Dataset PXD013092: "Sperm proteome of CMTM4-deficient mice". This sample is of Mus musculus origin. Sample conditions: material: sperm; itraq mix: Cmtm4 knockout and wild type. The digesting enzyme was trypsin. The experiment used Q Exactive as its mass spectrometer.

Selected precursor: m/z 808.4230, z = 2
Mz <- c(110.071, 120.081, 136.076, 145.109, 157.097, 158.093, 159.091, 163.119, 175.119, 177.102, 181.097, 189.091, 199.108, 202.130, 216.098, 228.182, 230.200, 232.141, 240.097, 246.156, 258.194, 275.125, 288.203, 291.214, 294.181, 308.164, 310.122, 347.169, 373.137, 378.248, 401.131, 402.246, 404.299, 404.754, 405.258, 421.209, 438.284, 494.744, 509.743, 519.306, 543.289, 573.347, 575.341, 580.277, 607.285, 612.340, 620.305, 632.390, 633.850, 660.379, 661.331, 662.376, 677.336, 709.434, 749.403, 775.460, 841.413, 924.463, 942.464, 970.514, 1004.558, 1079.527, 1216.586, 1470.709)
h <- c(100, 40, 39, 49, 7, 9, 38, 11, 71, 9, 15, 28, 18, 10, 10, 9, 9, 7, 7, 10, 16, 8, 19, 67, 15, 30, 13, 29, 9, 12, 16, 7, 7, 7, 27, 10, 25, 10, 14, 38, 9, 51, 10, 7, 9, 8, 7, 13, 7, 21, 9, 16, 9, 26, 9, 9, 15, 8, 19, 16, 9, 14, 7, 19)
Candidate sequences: {"[+144.1021]-SDIM[+15.9949]AYLSHFK[+144.1021]": 0.99}
Mods: an iTRAQ 4-plex tag on the N-terminus, oxidation on M4 and an iTRAQ 4-plex tag on K11
Precursor error: -0.3 ppm
Share of listed intensity explained: 34%
Bonds covered: 8 of 10
Protein match: Epididymal secretory glutathione peroxidase (Gpx5, P21765)
Protein positions: 209-219
Protein's organism: Mus musculus
Measured neutral mass: 1614.831 Da
Order not fixed by the main ion series: I3-M4, A5-Y6
Labelled peaks:
110.071	imm H
120.081	imm F
136.076	imm Y
145.109	intact tag
232.141	b1
291.214	y1
347.169	b2
438.284	y2
543.289	b4-CH4SO
575.341	y3
607.285	b4
662.376	y4
775.460	y5